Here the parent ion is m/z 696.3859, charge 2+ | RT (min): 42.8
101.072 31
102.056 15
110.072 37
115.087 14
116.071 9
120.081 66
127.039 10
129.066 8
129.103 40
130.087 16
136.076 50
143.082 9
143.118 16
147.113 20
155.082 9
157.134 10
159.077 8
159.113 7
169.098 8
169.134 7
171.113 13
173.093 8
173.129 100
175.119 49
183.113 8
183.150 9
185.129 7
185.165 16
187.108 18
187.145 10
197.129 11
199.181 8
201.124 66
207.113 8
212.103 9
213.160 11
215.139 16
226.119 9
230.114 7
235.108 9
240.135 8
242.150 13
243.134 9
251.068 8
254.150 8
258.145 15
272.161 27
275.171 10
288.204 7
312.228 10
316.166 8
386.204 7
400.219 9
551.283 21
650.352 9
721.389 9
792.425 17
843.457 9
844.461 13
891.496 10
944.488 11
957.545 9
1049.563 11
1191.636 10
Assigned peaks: y1 +K 147.113, y2 +Q 275.171, y4 +FE 551.283, y5 +V 650.352, y6 +A 721.389, y7 +A 792.425, y8 +V 891.496, y10 +SA 1049.563, y12 +AA 1191.636, b2 +TV 201.124, b3 +A 272.161, y1-H2O 129.103, y1-NH3 130.087, y2-NH3 258.145, y3-H2O 386.204, b2-H2O 183.113, b3-H2O 254.150, a2 173.129, int AA-CO 115.087, int AA 143.082, int VA-CO 143.118, int AS 159.077, int VA 171.113, int AAS-H2O 212.103, int AAS 230.114, int VAA 242.150, imm. Q 101.072, imm. E 102.056, imm. F 120.081
Match: TVAASAVAAVFEQK
Probability correct: 99%
PTMs: none; Precursor error: +8.3 ppm; Explained intensity: 58%; Bond coverage: 10 of 13; From protein: Pyruvate kinase 1 (CDC19, P00549); Protein's organism: Saccharomyces cerevisiae; Neutral mass: 1390.757 Da; Peptide ends: one end was not made by the enzyme

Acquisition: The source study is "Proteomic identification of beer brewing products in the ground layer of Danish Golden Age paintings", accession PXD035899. The sample: material: painting ground layer (canvas). The digest was prepared with trypsin. Spectra were acquired by HCD fragmentation; the instrument was Q Exactive HF.